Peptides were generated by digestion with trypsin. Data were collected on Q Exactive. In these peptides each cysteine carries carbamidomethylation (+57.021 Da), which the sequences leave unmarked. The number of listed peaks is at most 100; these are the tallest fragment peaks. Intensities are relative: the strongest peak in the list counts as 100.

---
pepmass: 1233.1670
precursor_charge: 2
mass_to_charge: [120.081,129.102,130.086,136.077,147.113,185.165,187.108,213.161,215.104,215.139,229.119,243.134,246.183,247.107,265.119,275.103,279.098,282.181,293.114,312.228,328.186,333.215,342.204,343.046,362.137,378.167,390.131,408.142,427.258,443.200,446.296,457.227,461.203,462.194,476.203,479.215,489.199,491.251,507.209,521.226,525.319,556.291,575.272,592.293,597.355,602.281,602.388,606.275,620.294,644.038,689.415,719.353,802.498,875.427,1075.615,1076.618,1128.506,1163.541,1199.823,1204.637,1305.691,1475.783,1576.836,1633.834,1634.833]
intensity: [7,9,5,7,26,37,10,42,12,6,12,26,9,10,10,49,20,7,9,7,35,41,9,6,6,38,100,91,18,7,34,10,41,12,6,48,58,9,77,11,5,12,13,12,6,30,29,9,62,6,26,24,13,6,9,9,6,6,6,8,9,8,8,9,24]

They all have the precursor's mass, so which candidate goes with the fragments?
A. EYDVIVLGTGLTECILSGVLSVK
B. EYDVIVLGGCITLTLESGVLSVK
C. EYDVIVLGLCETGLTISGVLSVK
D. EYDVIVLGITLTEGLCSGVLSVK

A
The b and y ion matches total 16 for A, 12 for B, 13 for C and 12 for D.

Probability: 99%
Peak annotations:
- 129.10: y1-H2O
- 130.09: y1-NH3
- 136.08: Imm-Y
- 147.11: y1
- 185.17: int VI-CO
- 187.11: int SV
- 213.16: int VI
- 215.10: int DV
- 215.14: int LT
- 246.18: y2
- 265.12: a2
- 275.10: b2-H2O
- 279.10: int YD
- 293.11: b2
- 312.23: int VIV
- 328.19: int DVI
- 333.22: y3
- 378.17: int YDV
- 390.13: b3-H2O
- 408.14: b3
- 427.26: int DVIV
- 446.30: y4
- 479.22: a4
- 489.20: b4-H2O
- 491.25: int YDVI
- 507.21: b4
- 592.29: a5
- 602.28: b5-H2O
- 602.39: y6
- 620.29: b5
- 689.42: y7
- 719.35: b6
- 802.50: y8
- 1075.62: y10
- 1076.62: y10 isotope
- 1204.64: y11
- 1305.69: y12
- 1576.84: y15